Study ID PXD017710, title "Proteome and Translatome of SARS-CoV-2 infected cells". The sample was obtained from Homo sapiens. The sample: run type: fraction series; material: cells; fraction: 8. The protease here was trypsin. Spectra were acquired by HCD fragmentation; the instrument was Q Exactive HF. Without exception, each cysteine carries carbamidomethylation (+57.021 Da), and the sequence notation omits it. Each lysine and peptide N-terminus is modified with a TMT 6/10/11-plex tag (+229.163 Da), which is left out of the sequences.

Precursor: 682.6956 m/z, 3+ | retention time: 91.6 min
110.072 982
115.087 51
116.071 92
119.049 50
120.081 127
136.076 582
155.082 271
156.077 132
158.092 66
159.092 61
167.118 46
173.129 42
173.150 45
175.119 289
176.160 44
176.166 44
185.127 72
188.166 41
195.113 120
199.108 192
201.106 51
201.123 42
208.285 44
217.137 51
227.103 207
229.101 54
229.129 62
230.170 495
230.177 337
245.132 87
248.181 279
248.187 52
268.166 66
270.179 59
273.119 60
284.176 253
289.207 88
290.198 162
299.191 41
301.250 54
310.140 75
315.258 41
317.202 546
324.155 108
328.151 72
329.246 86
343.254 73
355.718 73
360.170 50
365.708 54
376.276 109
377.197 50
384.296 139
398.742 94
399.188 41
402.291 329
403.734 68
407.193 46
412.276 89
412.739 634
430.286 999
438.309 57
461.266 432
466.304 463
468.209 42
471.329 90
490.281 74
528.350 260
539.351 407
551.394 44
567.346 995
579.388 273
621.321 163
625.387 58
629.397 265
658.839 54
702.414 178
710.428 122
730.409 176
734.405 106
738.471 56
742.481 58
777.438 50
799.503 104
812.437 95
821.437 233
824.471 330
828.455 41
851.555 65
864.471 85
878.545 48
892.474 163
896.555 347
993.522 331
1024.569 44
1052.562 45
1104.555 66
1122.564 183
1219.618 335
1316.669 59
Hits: {"SIHYPPETASIMLMAR": "99%"}
Formula: C88[13C]4H149N22[15N]O25S2; Calculated monoisotopic mass: 2045.0641 Da; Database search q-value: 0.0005; Neutral mass: 2045.065 Da; Residues whose order the peaks leave open: M14-A15
Annotation: 110.072 imm(H); 136.076 imm(Y); 158.092 y1-NH3; 167.118 int(PP-CO); 173.129 int(SI-CO); 175.119 y1; 195.113 int(PP); 199.108 int(PE-CO); 201.123 int(SI); 217.137 int(IM-CO); 227.103 int(PE); 229.129 y2-NH3; 230.170 intact tag; 245.132 int(IM); 284.176 b3²⁺; 289.207 a1; 310.140 int(PET-H2O); 317.202 b1; 324.155 int(PPE); 328.151 int(PET); 360.170 y3-NH3; 365.708 b4²⁺; 377.197 y3; 399.188 int(PETA); 402.291 a2; 412.276 b2-H2O; 430.286 b2; 490.281 y4; 539.351 a3; 567.346 b3; 621.321 y5; 658.839 y12²⁺; 702.414 a4; 730.409 b4; 734.405 y6; 821.437 y7; 892.474 y8; 993.522 y9; 1104.555 y10-H2O; 1122.564 y10; 1219.618 y11; 1316.669 y12